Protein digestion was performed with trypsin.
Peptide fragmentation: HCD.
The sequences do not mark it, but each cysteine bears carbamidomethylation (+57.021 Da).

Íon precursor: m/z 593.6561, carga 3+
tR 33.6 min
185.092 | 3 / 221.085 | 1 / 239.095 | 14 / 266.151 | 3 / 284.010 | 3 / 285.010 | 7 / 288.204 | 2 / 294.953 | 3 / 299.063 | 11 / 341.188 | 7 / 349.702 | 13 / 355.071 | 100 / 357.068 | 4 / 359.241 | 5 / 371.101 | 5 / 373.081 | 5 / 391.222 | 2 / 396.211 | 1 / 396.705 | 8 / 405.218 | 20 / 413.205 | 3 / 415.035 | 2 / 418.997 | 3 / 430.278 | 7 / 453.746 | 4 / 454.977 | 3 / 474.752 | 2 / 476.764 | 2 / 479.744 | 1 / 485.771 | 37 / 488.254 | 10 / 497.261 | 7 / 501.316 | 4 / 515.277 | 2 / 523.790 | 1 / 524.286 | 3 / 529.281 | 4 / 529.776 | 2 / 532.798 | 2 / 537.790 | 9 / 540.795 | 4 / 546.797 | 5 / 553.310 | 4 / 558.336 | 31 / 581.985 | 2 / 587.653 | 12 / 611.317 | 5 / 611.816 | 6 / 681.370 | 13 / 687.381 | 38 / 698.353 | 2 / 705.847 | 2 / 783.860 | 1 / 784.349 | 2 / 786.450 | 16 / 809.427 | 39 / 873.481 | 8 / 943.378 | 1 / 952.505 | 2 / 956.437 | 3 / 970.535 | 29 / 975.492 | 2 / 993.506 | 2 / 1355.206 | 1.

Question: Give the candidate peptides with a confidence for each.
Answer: APRVEQQPSVEGAAALR (0.99)

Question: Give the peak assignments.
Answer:
809.427  b7
687.381  y7
485.771  y10++
558.336  y6
970.535  y10
405.218  b7++
786.450  y8
681.370  b6
587.653  p-H2O+++
488.254  b9-H2O++
537.790  b10-H2O++
396.705  b7-NH3++
873.481  y9
430.278  y4
497.261  b9++
341.188  b6++
611.816  b11++ iso1
546.797  b10++
611.317  b11++
359.241  y3
501.316  y5
553.310  b5
453.746  b8++
540.795  y11-H2O++
413.205  int. PSVE
185.092  int. PS
993.506  b9
288.204  y2
476.764  y10-H2O++
396.211  b7-H2O++

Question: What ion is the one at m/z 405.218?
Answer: That's b7++ at m/z 405.218, in other words the first 7 residues (APRVEQQ), charge 2+.

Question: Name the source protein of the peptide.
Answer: Fanconi anemia core complex-associated protein 20 (FAAP20, Q6NZ36), residues 129 to 145.

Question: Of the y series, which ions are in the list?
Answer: y2, y3, y4, y5, y6, y7, y8, y9 and y10.